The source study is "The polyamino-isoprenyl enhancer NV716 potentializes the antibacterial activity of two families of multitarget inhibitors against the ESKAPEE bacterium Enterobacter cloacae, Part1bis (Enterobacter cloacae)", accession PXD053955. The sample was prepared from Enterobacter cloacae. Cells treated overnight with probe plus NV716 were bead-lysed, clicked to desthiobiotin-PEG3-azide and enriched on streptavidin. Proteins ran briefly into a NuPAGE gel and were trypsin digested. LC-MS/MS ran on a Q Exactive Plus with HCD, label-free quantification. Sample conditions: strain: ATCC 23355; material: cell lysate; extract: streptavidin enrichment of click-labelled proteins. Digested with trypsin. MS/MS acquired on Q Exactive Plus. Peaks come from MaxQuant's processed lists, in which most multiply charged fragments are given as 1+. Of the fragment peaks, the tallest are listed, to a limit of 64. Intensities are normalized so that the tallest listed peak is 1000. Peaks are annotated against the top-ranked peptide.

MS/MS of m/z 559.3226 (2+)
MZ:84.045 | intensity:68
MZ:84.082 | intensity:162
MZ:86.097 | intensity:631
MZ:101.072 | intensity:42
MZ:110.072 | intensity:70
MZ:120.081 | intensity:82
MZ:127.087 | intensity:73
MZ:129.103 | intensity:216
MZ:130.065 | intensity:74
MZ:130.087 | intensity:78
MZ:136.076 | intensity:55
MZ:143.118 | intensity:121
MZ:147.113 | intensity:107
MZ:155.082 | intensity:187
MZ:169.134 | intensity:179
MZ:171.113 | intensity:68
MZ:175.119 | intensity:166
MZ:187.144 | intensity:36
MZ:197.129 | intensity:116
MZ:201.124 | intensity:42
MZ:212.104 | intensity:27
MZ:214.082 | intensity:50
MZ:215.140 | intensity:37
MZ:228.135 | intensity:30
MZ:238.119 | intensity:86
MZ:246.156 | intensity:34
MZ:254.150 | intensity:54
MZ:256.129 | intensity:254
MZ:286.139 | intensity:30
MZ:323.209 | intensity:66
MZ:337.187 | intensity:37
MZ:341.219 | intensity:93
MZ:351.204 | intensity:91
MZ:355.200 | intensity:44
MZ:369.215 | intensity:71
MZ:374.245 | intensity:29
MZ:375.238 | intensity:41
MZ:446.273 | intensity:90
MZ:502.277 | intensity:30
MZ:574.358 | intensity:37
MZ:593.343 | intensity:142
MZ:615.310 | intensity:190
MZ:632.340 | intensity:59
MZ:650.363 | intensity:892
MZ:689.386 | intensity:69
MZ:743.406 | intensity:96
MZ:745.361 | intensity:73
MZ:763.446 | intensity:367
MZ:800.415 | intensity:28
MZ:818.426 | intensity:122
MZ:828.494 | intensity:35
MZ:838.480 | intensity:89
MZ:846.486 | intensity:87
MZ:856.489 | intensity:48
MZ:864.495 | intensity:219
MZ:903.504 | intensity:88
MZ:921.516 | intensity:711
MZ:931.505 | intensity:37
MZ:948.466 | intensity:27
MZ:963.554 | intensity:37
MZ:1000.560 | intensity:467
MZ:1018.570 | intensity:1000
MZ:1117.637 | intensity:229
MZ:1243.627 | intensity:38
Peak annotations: {"y1+ +R": 175.119, "y3+ +TV": 375.238, "y4+ +A": 446.273, "y5+ +F": 593.343, "y6+ +G": 650.363, "y7+ +I": 763.446, "y8+ +T": 864.495, "y9+ +G": 921.516, "y10+ +P": 1018.570, "b2+ +VP": 197.129, "b3+ +G": 254.150, "b4+ +T": 355.200, "b8+": 743.406, "y8-H2O+": 846.486, "y9-H2O+": 903.504, "y10-H2O+": 1000.560, "b4-H2O+": 337.187, "a2+": 169.134, "p+": 1117.637, "int(PG-CO)": 127.087, "int(IG-CO)": 143.118, "int(PG)": 155.082, "int(IG)": 171.113, "int(TI-CO)": 187.144, "int(TV)": 201.124, "int(TI)": 215.140, "int(PGT-H2O)": 238.119, "int(PGT)": 256.129, "int(PGTI)": 369.215, "L/I immonium": 86.097, "F immonium": 120.081}
Candidate: VPGTIGFATVR - very high
Modifications: none | Formula: C51H84N14O14 | Theoretical neutral mass: 1116.6291 Da | Backbone bonds with an ion: 9 of 10 | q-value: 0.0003 | Measured neutral mass: 1116.631 Da | Order taken from the database: T9-V10